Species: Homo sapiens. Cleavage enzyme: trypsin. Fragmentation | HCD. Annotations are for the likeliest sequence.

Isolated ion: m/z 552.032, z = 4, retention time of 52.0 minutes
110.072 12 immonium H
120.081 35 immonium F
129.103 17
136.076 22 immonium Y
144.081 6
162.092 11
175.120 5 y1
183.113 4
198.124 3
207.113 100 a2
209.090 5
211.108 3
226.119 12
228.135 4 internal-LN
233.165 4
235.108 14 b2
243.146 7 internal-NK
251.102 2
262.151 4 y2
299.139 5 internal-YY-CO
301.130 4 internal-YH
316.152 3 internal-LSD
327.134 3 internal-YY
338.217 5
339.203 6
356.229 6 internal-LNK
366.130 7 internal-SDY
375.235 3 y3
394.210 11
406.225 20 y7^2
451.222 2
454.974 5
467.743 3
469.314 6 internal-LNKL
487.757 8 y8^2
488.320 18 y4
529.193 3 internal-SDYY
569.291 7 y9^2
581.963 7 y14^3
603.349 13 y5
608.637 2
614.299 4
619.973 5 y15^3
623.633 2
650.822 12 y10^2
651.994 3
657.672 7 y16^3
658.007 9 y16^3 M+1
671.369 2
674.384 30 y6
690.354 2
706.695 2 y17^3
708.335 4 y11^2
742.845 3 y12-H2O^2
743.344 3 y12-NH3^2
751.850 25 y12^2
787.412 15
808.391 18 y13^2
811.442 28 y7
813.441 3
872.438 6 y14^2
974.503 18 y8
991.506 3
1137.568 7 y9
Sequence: SFLNKLSDYYYHADLLSR
Confidence in the match: 99%
Competing matches: none close
PTMs: none | Monoisotopic mass: 2204.0902 Da | Share of listed intensity explained: 79% | Order taken from the database: none